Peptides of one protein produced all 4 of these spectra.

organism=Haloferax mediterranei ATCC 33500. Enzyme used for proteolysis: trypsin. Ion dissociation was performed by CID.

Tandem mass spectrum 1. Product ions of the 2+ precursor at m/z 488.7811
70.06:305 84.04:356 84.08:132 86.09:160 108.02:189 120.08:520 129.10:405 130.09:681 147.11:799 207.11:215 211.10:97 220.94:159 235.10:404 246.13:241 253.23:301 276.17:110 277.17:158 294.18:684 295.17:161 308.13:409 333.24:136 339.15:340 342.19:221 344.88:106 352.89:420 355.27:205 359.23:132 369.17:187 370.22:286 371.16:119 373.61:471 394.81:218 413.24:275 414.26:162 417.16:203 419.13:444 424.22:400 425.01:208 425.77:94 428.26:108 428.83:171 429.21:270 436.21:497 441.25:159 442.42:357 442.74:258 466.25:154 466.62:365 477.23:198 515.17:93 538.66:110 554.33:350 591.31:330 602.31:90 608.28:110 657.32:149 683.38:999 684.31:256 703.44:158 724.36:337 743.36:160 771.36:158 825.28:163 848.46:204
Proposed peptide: RVNALEFK, confident, 98%
Interpreted peaks:
mz,ion
147.11,y1 +K
294.18,y2 +F
370.22,b3 +RVN
441.25,b4 +A
554.33,b5 +L
683.38,b6 +E
342.19,b6^2+
130.09,y1-NH3
276.17,y2-H2O
295.17,y5-H2O^2+
84.04,imm(E-H2O)
84.08,imm(K-NH3)
86.09,imm(L/I)
120.08,imm(F)

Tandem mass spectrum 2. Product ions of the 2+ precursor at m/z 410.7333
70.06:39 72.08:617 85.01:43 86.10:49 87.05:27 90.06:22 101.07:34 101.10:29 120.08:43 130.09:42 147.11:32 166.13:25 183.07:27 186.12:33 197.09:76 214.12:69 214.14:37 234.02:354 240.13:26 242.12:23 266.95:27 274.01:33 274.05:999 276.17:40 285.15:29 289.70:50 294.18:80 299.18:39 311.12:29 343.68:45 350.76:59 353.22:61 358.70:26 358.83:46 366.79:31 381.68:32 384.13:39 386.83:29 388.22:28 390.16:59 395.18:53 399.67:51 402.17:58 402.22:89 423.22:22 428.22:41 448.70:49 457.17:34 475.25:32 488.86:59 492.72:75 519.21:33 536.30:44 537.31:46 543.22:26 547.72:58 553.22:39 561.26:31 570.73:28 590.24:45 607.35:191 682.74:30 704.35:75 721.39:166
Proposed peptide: VNALEFK, confident, 99%
Interpreted peaks:
mz,ion
147.11,y1 +K
294.18,y2 +F
423.22,y3 +E
536.30,y4 +L
607.35,y5 +A
721.39,y6 +N
214.12,b2 +VN
285.15,b3 +A
130.09,y1-NH3
704.35,y6-NH3
186.12,a2
402.22,prec-NH3^2+
72.08,imm(V)
86.10,imm(L/I)
87.05,imm(N)
120.08,imm(F)

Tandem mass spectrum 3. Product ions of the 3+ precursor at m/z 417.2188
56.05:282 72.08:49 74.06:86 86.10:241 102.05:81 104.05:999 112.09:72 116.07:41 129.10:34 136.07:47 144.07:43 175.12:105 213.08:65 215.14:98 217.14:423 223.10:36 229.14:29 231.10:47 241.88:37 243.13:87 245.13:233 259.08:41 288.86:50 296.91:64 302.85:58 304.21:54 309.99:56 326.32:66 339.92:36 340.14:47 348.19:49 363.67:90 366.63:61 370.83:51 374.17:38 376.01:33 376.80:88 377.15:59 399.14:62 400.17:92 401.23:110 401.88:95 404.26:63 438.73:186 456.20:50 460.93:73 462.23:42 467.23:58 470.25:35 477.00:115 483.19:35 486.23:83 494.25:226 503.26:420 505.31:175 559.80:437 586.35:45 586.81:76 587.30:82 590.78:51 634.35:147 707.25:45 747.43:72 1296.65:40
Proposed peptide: MLEEIETTKR, confident, 99%
Interpreted peaks:
mz,ion
175.12,y1 +R
404.26,y3 +TK
505.31,y4 +T
634.35,y5 +E
747.43,y6 +I
438.73,y7^2+ +E
503.26,y8^2+ +E
559.80,y9^2+ +L
245.13,b2 +ML
374.17,b3 +E
494.25,y8-H2O^2+
217.14,a2
213.08,internal ET-H2O
231.10,internal ET
243.13,internal LE
74.06,imm(T)
86.10,imm(L/I)
102.05,imm(E)
104.05,imm(M)
112.09,imm(R-NH3)

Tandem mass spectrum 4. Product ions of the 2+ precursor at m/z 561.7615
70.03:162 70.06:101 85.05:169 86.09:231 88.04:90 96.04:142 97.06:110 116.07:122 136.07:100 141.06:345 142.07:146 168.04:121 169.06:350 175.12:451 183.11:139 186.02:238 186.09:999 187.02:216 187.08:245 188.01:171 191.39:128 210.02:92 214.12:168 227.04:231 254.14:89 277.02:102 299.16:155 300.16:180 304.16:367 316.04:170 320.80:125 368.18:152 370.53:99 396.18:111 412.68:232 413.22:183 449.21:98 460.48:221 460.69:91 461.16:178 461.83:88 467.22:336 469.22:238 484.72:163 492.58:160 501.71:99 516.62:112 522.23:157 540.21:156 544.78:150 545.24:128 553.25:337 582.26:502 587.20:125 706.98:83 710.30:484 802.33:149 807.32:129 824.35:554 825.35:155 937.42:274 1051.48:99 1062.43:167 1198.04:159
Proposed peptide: ANLNQDYER, confident, 99%
Interpreted peaks:
mz,ion
175.12,y1 +R
304.16,y2 +E
467.22,y3 +Y
582.26,y4 +D
710.30,y5 +Q
824.35,y6 +N
412.68,y6^2+
937.42,y7 +L
469.22,y7^2+
1051.48,y8 +N
186.09,b2 +AN
413.22,b4 +LN
449.21,y3-H2O
807.32,y6-NH3
169.06,b2-NH3
396.18,b4-NH3
802.33,b7-NH3
553.25,prec-NH3^2+
86.09,imm(L/I)

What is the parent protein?
A-type ATP synthase subunit D (atpD, I3R1D4).

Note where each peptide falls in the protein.
ANLNQDYER (52-60), MLEEIETTKR (155-164), RVNALEFK (165-172), VNALEFK (166-172).

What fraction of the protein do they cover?
The sequence coverage is 27 of 228 residues, equal to 12%.